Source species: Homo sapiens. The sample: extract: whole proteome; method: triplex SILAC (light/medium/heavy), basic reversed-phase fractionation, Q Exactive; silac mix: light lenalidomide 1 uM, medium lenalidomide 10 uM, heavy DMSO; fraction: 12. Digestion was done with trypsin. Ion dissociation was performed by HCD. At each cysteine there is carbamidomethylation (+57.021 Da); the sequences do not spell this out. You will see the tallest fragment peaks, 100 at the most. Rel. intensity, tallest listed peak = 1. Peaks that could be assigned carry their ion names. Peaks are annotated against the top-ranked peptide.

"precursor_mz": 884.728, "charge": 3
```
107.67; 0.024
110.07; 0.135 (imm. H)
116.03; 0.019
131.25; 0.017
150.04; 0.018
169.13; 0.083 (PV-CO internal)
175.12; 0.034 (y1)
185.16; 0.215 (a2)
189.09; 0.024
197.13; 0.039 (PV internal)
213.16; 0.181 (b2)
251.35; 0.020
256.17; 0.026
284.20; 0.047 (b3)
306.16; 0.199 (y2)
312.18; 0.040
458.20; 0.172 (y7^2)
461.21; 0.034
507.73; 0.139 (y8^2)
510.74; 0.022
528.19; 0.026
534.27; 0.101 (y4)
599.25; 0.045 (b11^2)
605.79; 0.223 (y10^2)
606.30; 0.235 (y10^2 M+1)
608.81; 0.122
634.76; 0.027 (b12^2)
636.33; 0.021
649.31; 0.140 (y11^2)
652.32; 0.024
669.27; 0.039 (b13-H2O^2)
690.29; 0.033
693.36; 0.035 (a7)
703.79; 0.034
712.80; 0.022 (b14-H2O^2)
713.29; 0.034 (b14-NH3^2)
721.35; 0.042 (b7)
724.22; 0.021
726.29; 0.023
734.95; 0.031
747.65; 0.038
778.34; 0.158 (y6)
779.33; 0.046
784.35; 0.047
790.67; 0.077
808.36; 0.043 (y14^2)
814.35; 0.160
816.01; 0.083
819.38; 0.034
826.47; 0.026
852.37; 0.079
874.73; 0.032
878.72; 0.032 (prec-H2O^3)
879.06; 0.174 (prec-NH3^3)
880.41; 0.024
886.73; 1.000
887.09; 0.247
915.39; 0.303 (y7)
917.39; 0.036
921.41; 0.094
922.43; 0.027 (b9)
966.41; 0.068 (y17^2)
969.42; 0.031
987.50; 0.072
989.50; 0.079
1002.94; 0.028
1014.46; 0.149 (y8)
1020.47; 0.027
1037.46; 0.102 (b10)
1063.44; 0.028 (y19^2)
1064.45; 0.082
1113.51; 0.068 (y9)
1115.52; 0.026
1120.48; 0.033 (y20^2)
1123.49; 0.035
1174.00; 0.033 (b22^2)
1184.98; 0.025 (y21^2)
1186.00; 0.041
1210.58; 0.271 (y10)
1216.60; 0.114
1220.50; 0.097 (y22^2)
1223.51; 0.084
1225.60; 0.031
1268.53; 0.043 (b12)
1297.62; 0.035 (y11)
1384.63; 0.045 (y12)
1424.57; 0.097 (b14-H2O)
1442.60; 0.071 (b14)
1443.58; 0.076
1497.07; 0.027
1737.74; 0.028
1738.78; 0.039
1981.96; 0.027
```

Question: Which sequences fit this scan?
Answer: VLAENGHNSDCASSPVVHEDVEMR - 99%

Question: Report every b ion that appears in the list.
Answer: b2, b3, b7, b9, b10, b11, b12, b14 and b22.